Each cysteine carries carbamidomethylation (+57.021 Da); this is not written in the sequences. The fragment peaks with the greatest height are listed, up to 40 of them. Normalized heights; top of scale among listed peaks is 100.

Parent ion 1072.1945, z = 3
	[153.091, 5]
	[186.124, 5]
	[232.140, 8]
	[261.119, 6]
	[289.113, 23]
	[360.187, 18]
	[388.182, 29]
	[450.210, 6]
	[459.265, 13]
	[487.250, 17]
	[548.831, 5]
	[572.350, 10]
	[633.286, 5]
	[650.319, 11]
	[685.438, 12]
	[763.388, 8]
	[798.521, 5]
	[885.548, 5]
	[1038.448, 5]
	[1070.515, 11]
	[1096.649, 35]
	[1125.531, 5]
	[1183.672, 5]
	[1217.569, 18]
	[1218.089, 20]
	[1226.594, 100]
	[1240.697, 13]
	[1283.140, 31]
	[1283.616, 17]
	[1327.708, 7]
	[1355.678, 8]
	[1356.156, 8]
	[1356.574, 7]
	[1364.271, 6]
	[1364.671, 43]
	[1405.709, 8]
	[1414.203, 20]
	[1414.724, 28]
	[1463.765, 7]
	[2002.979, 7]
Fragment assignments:
- y2, 232.140
- y4, 459.265
- y5, 572.350
- y6, 685.438
- y7, 798.521
- y8, 885.548
- y10, 1096.649
- y10^2+, 548.831
- y11, 1183.672
- y12, 1240.697
- y13, 1327.708
- y21, 2002.979
- y22^2+, 1070.515
- y25^2+, 1226.594
- y26^2+, 1283.140
- y27^2+, 1364.671
- y28^2+, 1414.203
- y29^2+, 1463.765
- b3, 289.113
- b4, 388.182
- b5, 487.250
- b6, 650.319
- b7, 763.388
- y23-18^2+, 1125.531
- y25-18^2+, 1217.569
- y25-17^2+, 1218.089
- y27-18^2+, 1355.678
- y27-17^2+, 1356.156
- y28-17^2+, 1405.709
- b6-17, 633.286
- a3, 261.119
- a4, 360.187
- int. PSQH, 450.210
Matches:
1) SSNVVYLPSQHSGGGNSESSGSPNSLLLNIGR (near certain)
Formula: C134H216N42O50
Calculated mass: 3213.5650 Da
Mass error: -1.0 ppm
Explained intensity: 88%
Backbone bonds with an ion: 17 of 31
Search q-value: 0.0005
Protein: Prohibitin-1 (PHB1, P40961)
Location: 256-287
Species: Saccharomyces cerevisiae
Measured neutral mass: 3213.562 Da
Specificity: one end was not made by the enzyme

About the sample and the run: The analysed material came from Saccharomyces cerevisiae. Conditions of this sample: material: mitochondria. The peptides result from digestion with trypsin. Recorded on Orbitrap Exploris 480.